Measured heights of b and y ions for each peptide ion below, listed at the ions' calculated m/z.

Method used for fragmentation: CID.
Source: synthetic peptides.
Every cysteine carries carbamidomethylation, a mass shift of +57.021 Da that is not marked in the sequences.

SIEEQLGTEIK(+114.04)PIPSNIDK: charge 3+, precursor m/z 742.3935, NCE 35
883.488 100.0 y8;
671.846 48.0 b11^2+;
883.986 38.0 y15^2+;
673.352 35.0 y6;
563.317 23.0 y9^2+;
1013.029 19.0 y17^2+;
763.415 13.0 y13^2+;
948.507 12.0 y16^2+;
776.914 10.0 b13^2+;
619.859 9.0 y10^2+;
700.351 9.0 b6;
442.248 8.0 y8^2+;
1100.547 8.0 b10;
720.372 6.0 b12^2+;
819.957 6.0 y14^2+;
587.267 4.0 b5;
757.373 4.0 b7;
987.463 4.0 b9;
1342.685 4.0 b11;
684.380 3.0 y11^2+;
858.420 3.0 b8;
459.209 2.0 b4;
786.436 2.0 y7;
330.166 1.0 b3;
825.441 1.0 b14^2+;
925.978 1.0 b16^2+;
982.520 1.0 b17^2+;
1125.626 1.0 y9

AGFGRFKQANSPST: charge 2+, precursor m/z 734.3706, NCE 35
1164.591 100.0 b11;
764.420 81.3 b7;
1077.559 76.9 b10;
674.841 74.7 b13^2+;
304.150 64.8 y3;
892.479 64.8 b8;
963.516 50.5 b9;
582.799 41.7 b11^2+;
631.325 26.4 b12^2+;
704.321 26.4 y7;
391.182 23.1 y4;
670.341 22.0 y12^2+;
698.852 22.0 y13^2+;
489.257 19.8 b5;
539.283 17.6 b10^2+;
636.325 16.5 b6;
576.262 12.1 y6;
596.807 12.1 y11^2+;
832.416 11.0 y8;
979.484 9.9 y9;
490.246 5.5 y9^2+;
505.225 5.5 y5;
568.296 5.5 y10^2+;
382.714 4.4 b7^2+;
482.262 3.3 b9^2+;
1135.585 3.3 y10;
1192.607 3.3 y11;
416.712 2.2 y8^2+;
446.743 1.1 b8^2+

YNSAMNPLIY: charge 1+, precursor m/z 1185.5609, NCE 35
1004.487 100.0 b9;
891.403 10.0 b8;
505.302 8.0 y4;
681.266 8.0 b6;
619.345 6.0 y5;
908.455 3.0 y8;
750.385 1.0 y6

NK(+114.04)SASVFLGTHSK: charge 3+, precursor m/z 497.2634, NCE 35
529.273 100.0 y5;
567.301 71.0 y11^2+;
642.357 41.0 y6;
701.358 37.0 b6;
395.216 36.0 y7^2+;
472.251 34.0 y4;
688.370 34.0 y12^2+;
848.426 32.0 b7;
488.267 25.0 y9^2+;
357.188 20.0 b2;
321.682 19.0 y6^2+;
234.145 16.0 y2;
424.717 16.0 b7^2+;
789.425 16.0 y7;
481.259 12.0 b8^2+;
602.289 11.0 b5;
444.220 9.0 b3;
523.785 9.0 y10^2+;
628.823 8.0 b11^2+;
371.204 6.0 y3;
672.339 6.0 b12^2+;
515.257 5.0 b4;
265.140 4.0 y5^2+;
186.106 3.0 y3^2+;
301.648 2.0 b5^2+;
351.182 2.0 b6^2+;
560.293 2.0 b10^2+;
147.113 1.0 y1;
258.132 1.0 b4^2+;
888.494 1.0 y8

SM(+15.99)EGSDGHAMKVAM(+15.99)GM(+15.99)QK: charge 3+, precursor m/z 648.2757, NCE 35
854.876 100.0 y16^2+;
790.355 47.5 y15^2+;
660.815 14.1 y12^2+;
761.844 9.1 y14^2+;
235.075 8.1 b2;
563.774 7.1 y10^2+;
623.198 7.1 b6;
718.328 6.1 y13^2+;
626.264 5.1 y5;
697.301 5.1 y6;
796.369 5.1 y7;
364.117 4.0 b3;
574.229 3.0 b11^2+;
632.304 3.0 y11^2+;
479.228 2.0 y4;
528.256 2.0 y9^2+;
732.799 2.0 b14^2+;
888.315 2.0 b9;
898.857 2.0 b17^2+;
1019.356 2.0 b10;
1126.542 2.0 y10;
462.736 1.0 y8^2+;
659.282 1.0 b13^2+;
817.278 1.0 b8;
924.464 1.0 y8

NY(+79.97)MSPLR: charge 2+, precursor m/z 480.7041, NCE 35
603.328 100.0 y5;
358.080 84.0 b2;
472.288 67.0 y4;
385.256 56.0 y3;
576.152 26.0 b4;
489.120 14.0 b3;
846.358 12.0 y6;
175.119 9.0 y1;
786.289 6.0 b6;
288.203 2.0 y2;
423.683 1.0 y6^2+

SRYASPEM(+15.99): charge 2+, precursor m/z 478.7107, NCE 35
565.273 100.0 b5;
392.149 97.0 y3;
791.368 45.0 b7;
166.053 17.0 y1;
407.204 7.0 b3;
244.140 5.0 b2;
713.281 5.0 y6;
295.096 3.0 y2;
396.188 2.0 b7^2+;
662.326 2.0 b6;
331.666 1.0 b6^2+;
550.218 1.0 y5

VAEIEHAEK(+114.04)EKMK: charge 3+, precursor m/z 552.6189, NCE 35
743.372 100.0 y11^2+;
778.891 27.0 y12^2+;
679.341 14.0 b6;
622.309 10.0 y9^2+;
171.113 3.0 b2;
535.291 3.0 y4;
300.155 2.0 b3;
755.372 2.0 b12^2+;
389.218 1.0 y5^2+;
489.258 1.0 y7^2+;
542.282 1.0 b5;
689.852 1.0 b11^2+

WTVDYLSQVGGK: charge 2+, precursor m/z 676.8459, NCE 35
575.315 100.0 y6;
1065.557 82.0 y10;
966.489 67.0 y9;
688.399 58.0 y7;
851.462 43.0 y8;
261.156 23.0 y3;
288.134 20.0 b2;
360.224 17.0 y4;
502.230 16.0 b4;
488.283 15.0 y5;
778.377 14.0 b6;
1092.536 12.0 b9;
1166.605 12.0 y11;
665.293 10.0 b5;
993.468 6.0 b8;
1149.557 6.0 b10;
533.282 5.0 y10^2+;
1206.579 4.0 b11;
204.134 3.0 y2;
865.409 3.0 b7;
387.203 2.0 b3;
583.806 2.0 y11^2+